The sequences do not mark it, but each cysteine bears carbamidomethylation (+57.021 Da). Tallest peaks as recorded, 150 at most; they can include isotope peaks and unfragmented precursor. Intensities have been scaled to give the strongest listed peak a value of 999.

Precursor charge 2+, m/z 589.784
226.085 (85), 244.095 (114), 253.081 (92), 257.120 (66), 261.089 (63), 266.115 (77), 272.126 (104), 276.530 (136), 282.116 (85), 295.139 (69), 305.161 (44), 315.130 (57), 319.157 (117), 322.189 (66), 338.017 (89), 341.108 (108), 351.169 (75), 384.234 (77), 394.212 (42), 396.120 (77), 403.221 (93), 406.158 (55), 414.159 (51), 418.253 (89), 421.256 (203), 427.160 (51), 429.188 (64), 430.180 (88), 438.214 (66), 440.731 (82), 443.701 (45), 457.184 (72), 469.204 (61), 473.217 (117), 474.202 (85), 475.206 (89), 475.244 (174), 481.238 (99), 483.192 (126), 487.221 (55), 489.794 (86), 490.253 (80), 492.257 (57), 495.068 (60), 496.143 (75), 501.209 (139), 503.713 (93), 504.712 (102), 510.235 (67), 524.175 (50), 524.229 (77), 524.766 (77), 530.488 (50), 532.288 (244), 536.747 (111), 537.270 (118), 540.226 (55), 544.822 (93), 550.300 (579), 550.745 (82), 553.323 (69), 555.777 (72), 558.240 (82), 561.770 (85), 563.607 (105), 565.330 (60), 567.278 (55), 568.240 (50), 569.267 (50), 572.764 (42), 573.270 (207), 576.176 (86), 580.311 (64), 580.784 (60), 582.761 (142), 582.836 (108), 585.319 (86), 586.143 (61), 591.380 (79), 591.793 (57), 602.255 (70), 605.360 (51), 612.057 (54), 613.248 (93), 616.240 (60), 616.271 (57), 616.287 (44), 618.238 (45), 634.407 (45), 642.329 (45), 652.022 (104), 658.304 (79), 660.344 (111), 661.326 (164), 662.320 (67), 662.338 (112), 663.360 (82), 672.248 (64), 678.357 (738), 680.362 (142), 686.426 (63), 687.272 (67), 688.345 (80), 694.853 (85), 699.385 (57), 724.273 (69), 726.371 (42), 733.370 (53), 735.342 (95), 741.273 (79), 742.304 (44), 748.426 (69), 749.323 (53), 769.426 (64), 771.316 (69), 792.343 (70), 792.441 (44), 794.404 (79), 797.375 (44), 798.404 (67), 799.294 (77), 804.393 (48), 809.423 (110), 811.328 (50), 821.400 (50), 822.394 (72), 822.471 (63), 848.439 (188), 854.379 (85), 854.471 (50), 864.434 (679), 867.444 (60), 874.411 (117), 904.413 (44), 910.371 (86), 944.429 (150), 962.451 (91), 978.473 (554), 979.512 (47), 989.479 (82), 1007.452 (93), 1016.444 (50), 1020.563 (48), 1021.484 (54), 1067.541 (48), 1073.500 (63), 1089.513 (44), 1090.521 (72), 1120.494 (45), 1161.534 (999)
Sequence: AENWQEVFR
Probability: 99%
Chemical formula: C53H75N15O16 | Monoisotopic mass: 1177.5516 Da | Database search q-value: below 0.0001 | Protein match: PtrB, protease (ptrB, Q57EG6) | Position in protein: 36-44
Ions assigned:
y2-NH3: 305.161
b3: 315.130
y2: 322.189
y3: 421.256
internal NWQ: 429.188
a4: 473.217
y7-NH3^2: 481.238
b4-H2O: 483.192
b4: 501.209
y4-H2O: 532.288
y4: 550.300
prec-H2O^2: 580.784
y5-H2O: 660.344
y5-NH3: 661.326
y5: 678.357
b6-NH3: 741.273
y6: 864.434
y7: 978.473
y8-H2O: 1089.513

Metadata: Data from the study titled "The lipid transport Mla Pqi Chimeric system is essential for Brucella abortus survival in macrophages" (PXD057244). The biological source of the sample is Brucella abortus. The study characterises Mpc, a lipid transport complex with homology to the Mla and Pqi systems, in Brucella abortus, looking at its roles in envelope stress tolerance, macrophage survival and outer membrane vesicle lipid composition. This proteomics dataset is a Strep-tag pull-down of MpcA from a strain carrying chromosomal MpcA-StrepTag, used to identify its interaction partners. Sample details: material: cell lysate; extract: Strep-tag affinity pull-down of MpcA (MagStrep XT beads). Proteolytic enzyme: trypsin. Measurements were performed with timsTOF Pro as the instrument.